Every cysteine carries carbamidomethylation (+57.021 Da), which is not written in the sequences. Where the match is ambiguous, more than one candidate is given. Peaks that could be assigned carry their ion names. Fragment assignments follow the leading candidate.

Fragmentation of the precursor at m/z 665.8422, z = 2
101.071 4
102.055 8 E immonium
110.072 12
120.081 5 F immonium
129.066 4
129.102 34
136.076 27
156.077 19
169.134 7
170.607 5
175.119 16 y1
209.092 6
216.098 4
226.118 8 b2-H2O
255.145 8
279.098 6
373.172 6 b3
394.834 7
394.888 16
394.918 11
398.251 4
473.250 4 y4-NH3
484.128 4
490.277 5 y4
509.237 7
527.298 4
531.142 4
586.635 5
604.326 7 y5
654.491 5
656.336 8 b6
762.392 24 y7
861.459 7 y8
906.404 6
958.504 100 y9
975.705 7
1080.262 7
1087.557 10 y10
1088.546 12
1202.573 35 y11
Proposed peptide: KDEPVSANPFAR (confidence 0.99)
Precursor mass error: +1.6 ppm; Intensity explained: 51%; Bonds covered: 9 of 11; Organism: Schistosoma mansoni; Measured neutral mass: 1329.670 Da; Residues whose order the peaks leave open: P9-A11

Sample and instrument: Organism of origin: Schistosoma mansoni. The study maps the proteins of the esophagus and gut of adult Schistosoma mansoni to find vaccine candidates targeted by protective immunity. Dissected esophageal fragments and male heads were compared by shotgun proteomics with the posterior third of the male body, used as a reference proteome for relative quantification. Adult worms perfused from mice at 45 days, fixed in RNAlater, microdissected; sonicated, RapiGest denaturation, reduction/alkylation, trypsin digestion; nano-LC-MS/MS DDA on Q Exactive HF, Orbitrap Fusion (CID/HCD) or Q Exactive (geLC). Recorded for this sample: material: esophageal fragment; time: adult, 45 days after mouse infection. The protease here was trypsin.